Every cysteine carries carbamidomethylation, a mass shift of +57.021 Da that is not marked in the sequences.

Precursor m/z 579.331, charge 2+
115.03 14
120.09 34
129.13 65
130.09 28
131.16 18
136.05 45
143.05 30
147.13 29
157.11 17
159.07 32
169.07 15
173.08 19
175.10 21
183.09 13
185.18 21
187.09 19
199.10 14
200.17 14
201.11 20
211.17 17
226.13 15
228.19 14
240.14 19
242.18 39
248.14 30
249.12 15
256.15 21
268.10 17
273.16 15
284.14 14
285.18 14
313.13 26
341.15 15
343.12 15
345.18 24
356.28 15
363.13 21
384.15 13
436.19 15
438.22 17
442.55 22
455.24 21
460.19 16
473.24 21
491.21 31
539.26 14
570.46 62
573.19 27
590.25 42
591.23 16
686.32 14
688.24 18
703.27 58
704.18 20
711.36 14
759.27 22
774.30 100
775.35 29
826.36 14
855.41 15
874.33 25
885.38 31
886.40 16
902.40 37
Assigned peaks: 115.03: a2; 129.13: y1-H2O; 143.05: b2; 147.13: y1; 228.19: a3; 248.14: y2; 256.15: b3; 345.18: y3-H2O; 356.28: a4; 363.13: y3; 384.15: b4; 438.22: b5-NH3; 455.24: b5; 473.24: y4-H2O; 491.21: y4; 570.46: precursor-H2O^2; 590.25: y5; 591.23: y5 isotope; 686.32: y6-NH3; 703.27: y6; 704.18: y6 isotope; 774.30: y7; 775.35: y7 isotope; 902.40: y8
Candidate: AALQAIVQDTK, 99%
Molecular formula: C50H88N14O17 | Share of listed intensity explained: 48% | Observed mass: 1156.647 Da | Order not fixed by the main ion series: none

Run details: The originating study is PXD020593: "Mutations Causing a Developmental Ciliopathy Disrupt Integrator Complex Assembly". Organisms in this study: Drosophila melanogaster and Homo sapiens. The enzyme used for digestion was trypsin. Source instrument: Orbitrap Fusion. Fragment m/z values are accurate only to about 0.5.